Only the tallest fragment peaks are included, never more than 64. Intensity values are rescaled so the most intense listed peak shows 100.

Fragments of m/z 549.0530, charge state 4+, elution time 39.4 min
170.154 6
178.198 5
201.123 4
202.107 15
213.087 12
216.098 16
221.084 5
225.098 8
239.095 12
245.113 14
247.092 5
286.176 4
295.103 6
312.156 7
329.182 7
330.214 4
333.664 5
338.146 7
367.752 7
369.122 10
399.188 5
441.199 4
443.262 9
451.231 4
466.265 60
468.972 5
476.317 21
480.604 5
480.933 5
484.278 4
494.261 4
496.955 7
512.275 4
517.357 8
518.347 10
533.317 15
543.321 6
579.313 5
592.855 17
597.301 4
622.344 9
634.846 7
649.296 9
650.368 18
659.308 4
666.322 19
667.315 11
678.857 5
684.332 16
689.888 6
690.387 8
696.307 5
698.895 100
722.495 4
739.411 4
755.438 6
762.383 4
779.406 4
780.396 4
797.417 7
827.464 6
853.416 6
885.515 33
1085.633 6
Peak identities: 330.214 [y6(2+)] | 885.515 [y8] | 443.262 [y8(2+)] | 1085.633 [y10] | 543.321 [y10(2+)] | 592.855 [y11(2+)] | 650.368 [y12(2+)] | 698.895 [y13(2+)] | 466.265 [y13(3+)] | 755.438 [y14(2+)] | 827.464 [y16(2+)] | 622.344 [y18(3+)] | 216.098 [b2] | 329.182 [b3] | 597.301 [b6] | 684.332 [b7] | 797.417 [b8] | 689.888 [y13-H2O(2+)] | 690.387 [y13-NH3(2+)] | 312.156 [b3-NH3] | 666.322 [b7-H2O] | 779.406 [b8-H2O] | 780.396 [b8-NH3] | 201.123 [int(SL)] | 213.087 [int(PD)] | 399.188 [int(PDVS)] | 512.275 [int(PDVSL)]
Top hit: TNLPNGSLPDVSLPEKKAGQK, probability 99%
Modifications: none | Theoretical neutral mass: 2192.1801 Da | Explained intensity: 60% | Bond coverage: 11 of 20 | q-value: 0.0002 | From protein: Uncharacterized protein (LOC112272658, A0A2K1IX92) | Location: 257-277 | Species: Physcomitrium patens | Neutral mass: 2192.183 Da

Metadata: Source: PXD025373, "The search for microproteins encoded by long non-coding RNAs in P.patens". The biological source of the sample is Physcomitrium patens. Recorded for this sample: material: gametophore; extract: endogenous peptides. Protease treatment was omitted before the peptides were measured. Fragmentation was carried out by HCD, with Q Exactive HF as the instrument.